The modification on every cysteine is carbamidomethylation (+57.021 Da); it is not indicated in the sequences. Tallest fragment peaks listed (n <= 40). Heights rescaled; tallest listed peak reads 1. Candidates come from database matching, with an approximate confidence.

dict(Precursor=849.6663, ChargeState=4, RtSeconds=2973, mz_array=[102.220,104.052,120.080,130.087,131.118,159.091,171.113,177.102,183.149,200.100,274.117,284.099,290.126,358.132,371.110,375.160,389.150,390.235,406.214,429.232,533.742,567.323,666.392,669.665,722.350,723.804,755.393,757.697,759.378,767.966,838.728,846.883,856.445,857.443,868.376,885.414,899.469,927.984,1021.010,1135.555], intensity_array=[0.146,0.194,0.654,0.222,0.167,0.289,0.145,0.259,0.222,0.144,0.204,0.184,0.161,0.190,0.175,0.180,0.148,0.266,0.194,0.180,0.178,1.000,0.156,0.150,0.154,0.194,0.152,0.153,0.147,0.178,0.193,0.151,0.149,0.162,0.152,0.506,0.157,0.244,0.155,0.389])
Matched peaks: 104.052 imm M; 120.080 imm F; 130.087 y1-NH3; 159.091 imm W; 171.113 b2; 358.132 internal-QGGD; 567.323 y5; 666.392 y6; 722.350 b6; 885.414 b7; 899.469 y16^2; 927.984 y17^2; 1021.010 y18^2; 1135.555 y21^2
Match: LGFQEFYIQGGDWGSLICTNMAQLVPSHVK (90%)
Mods: only the fixed ones | Calculated mass: 3394.6479 Da | Mass error: -3.5 ppm | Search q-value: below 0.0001 | Source protein: Epoxide hydrolase 1 (EPHX1, P07099) | Residues the ladder does not order: L1-G2, F3-F6, I8-Q9, G10-D12, S15-L24, P26-K30

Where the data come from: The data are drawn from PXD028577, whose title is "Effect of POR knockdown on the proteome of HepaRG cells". The sample analysed here came from Homo sapiens. Recorded for this sample: strain: HepaRG; material: differentiated HepaRG cells; genotype: vector control. The enzyme used for digestion was trypsin. The mass spectrometer was 6550 iFunnel Q-TOF LC/MS.